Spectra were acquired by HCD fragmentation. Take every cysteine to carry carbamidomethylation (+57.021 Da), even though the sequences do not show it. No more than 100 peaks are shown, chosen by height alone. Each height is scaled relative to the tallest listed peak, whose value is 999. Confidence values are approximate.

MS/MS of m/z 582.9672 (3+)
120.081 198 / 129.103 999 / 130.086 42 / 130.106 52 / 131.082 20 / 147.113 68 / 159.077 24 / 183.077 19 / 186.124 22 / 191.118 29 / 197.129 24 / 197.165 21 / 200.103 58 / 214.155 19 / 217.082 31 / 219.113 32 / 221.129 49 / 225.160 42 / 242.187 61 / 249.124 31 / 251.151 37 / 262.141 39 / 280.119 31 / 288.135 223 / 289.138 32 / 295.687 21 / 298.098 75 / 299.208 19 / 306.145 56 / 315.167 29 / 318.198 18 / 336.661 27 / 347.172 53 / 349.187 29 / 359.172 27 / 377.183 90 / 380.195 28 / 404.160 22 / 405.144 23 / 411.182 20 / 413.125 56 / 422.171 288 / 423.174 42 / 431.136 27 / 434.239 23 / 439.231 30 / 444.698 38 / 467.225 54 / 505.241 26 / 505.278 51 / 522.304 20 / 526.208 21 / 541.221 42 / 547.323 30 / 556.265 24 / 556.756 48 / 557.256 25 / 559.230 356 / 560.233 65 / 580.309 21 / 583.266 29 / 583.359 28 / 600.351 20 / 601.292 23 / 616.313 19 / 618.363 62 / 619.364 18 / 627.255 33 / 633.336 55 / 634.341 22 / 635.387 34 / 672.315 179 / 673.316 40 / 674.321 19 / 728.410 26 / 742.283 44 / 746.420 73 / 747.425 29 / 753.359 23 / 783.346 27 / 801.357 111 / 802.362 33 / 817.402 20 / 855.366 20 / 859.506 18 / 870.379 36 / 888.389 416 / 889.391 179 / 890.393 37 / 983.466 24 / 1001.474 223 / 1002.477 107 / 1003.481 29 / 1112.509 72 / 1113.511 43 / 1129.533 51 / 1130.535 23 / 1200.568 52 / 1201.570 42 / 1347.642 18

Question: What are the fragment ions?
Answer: 147.113: y1, 262.141: y2, 422.171: y3, 559.230: y4, 280.119: y4^2, 672.315: y5, 336.661: y5^2, 801.357: y6, 888.389: y7, 444.698: y7^2, 1001.474: y8, 1129.533: y9, 1200.568: y10, 1347.642: y11, 753.359: y13^2, 817.402: y14^2, 242.187: b2, 299.208: b3, 547.323: b5, 618.363: b6, 746.420: b7, 859.506: b8, 129.103: y1-18, 130.086: y1-17, 404.160: y3-18, 405.144: y3-17, 541.221: y4-18, 783.346: y6-18, 870.379: y7-18, 983.466: y8-18, 1112.509: y9-17, 556.265: y9-18^2, 556.756: y9-17^2, 225.160: b2-17, 600.351: b6-18, 728.410: b7-18, 131.082: internal GT-28, 159.077: internal GT, 186.124: internal KG, 191.118: internal FA-28, 200.103: internal AQ, 217.082: internal SE, 219.113: internal FA, 221.129: internal TF-28, 249.124: internal TF, 251.151: internal LH, 288.135: internal GTF-18, 298.098: internal HC, 306.145: internal GTF, 347.172: internal FAQ, 377.183: internal GTFA, 380.195: internal ELH, 411.182: internal LHC, 413.125: internal HCD, 434.239: internal KGTF, 467.225: internal SELH, 526.208: internal LHCD, 120.081: F immonium, 130.106: y1-18 iso1, 289.138: internal GTF-18 iso1, 423.174: y3 iso1, 557.256: y9-17^2 iso1, 560.233: y4 iso1, 619.364: b6 iso1, 673.316: y5 iso1, 674.321: y5 iso2, 747.425: b7 iso1, 802.362: y6 iso1, 889.391: y7 iso1, 890.393: y7 iso2, 1002.477: y8 iso1, 1003.481: y8 iso2, 1113.511: y9-17 iso1, 1130.535: y9 iso1, 1201.570: y10 iso1

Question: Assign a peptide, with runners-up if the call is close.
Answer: {"LKGTFAQLSELHCDK": "99%"}

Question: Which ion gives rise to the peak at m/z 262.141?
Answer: The identity of the m/z 262.141 peak is y2: the last 2 residues (DK), charge 1+.

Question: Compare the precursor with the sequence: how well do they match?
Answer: Referenced to the computed m/z of 582.9663, the error is +1.6 ppm.

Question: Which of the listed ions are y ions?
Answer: y1, y2, y3, y4, y5, y6, y7, y8, y9, y10, y11, y13 and y14.